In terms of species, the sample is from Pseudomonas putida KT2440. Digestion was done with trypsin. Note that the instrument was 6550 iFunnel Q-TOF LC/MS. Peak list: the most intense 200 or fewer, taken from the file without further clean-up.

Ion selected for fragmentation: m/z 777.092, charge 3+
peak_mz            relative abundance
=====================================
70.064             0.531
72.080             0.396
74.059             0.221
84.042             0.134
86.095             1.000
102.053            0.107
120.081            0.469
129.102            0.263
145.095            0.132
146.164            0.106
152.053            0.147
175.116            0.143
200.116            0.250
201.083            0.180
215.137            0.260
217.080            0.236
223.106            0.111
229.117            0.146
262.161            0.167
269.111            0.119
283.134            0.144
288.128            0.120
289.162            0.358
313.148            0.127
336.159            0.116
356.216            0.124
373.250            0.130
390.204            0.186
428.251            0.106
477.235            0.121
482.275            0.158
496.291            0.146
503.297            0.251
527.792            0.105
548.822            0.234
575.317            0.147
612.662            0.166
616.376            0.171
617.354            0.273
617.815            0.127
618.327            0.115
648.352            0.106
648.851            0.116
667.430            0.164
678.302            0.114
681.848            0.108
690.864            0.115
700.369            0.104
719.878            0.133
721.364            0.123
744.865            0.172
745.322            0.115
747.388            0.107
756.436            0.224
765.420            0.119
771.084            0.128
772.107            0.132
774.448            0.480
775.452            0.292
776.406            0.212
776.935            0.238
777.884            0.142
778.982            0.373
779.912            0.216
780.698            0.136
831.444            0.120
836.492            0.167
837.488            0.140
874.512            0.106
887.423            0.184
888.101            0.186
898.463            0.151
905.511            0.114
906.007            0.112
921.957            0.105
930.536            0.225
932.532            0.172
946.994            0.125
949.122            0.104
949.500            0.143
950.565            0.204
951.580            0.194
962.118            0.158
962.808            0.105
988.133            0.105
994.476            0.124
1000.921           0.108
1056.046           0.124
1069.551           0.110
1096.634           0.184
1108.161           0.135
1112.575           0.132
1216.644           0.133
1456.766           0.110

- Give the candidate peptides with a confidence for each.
  VPNAVLLEIFTDSGVGTLITNR (confident, 99%)

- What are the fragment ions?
  175.116 (y1); 289.162 (y2); 390.204 (y3); 503.297 (y4); 616.376 (y5); 774.448 (y7); 930.536 (y9); 690.864 (y13(2+)); 747.388 (y14(2+)); 836.492 (b8); 1096.634 (b10); 1456.766 (b14); 756.436 (y7-H2O); 428.251 (y8-H2O(2+)); 681.848 (y13-H2O(2+)); 932.532 (b9-NH3); 771.084 (precursor-H2O(3+)); 356.216 (int LLE); 477.235 (int IFTD); 70.064 (imm(P)); 72.080 (imm(V)); 74.059 (imm(T)); 86.095 (imm(L/I)); 120.081 (imm(F)); 775.452 (y7 iso1); 837.488 (b8 iso1)

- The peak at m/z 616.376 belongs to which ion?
  Peak m/z 616.376 -> y5: the last 5 residues (LITNR), charge 1+.

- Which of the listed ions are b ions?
  b8, b10 and b14.